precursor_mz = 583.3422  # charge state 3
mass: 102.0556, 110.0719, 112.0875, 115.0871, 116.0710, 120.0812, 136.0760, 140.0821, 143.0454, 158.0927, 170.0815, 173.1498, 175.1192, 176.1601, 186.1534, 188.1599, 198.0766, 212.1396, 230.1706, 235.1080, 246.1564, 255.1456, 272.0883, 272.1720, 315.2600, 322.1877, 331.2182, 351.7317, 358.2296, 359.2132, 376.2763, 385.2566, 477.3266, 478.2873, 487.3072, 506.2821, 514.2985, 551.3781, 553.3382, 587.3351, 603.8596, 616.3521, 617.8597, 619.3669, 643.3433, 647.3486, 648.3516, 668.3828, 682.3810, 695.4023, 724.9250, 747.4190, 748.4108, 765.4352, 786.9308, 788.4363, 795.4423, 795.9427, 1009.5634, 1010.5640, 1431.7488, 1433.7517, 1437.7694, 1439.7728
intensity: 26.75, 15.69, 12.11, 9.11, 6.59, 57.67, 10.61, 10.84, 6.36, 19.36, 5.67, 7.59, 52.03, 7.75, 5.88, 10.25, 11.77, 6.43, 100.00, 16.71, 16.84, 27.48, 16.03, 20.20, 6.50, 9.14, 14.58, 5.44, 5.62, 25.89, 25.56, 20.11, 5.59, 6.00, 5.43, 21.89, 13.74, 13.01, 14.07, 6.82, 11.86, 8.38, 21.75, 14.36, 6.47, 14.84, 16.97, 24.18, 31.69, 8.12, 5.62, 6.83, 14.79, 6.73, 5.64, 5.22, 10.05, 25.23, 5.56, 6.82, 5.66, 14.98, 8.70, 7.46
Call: [+229.1629]-EFLEK[+229.1629]EELPR 99%
Modifications: a TMT 6/10/11-plex tag on the N-terminus and a TMT 6/10/11-plex tag on K5
Chemical formula: C74[13C]8H132N16[15N]2O23
Residues the ladder does not order: none
Ion assignments: 175.1192: y1, 272.1720: y2, 385.2566: y3, 514.2985: y4, 643.3433: y5, 695.4023: y9^2, 359.2132: b1, 506.2821: b2, 619.3669: b3, 748.4108: b4, 553.3382: b5^2, 617.8597: b6^2, 682.3810: b7^2, 158.0927: y1-17, 255.1456: y2-17, 331.2182: a1, 478.2873: a2, 487.3072: EK[+229.1629] internal, 616.3521: EK[+229.1629]E internal, 102.0556: immonium E, 112.0875: immonium R-17, 120.0812: immonium F, 230.1706: whole tag

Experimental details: Origin (species): Mus musculus. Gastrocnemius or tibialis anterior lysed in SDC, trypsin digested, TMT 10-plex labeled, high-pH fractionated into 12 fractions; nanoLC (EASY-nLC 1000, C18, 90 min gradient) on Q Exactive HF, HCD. Sample details: material: skeletal muscle. The proteins underwent trypsin digestion. Measured on Q Exactive HF.